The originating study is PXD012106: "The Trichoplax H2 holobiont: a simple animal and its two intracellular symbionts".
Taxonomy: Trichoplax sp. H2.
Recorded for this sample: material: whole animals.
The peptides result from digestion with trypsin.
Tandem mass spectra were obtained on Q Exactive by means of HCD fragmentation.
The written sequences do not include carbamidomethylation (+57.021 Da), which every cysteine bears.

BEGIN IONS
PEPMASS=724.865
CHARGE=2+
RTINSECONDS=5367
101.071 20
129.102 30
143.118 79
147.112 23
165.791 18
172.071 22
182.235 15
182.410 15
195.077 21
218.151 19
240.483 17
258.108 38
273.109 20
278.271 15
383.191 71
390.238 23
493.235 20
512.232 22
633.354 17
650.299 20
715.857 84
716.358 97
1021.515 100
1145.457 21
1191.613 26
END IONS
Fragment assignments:
147.112,y1+ +K
218.151,y2+ +A
390.238,y4+ +AT
633.354,y7+ +AAT
1021.515,y11+
1191.613,y13+ +GI
258.108,b2+ +QE
129.102,y1-H2O+
512.232,b5-NH3+
101.071,a1+
715.857,p-H2O++
716.358,p-NH3++
Putative peptide: QEGITDTAAATATAK, probability 0.90
Mods: none; Molecular formula: C59H101N17O25; Share of listed intensity explained: 58%; Source protein: Uncharacterized protein (TRIADDRAFT_56769, B3RWJ3); Protein positions: 176-190; Order taken from the database: Q1-E2, G3-I4, T5-A8, A9-T11, A12-T13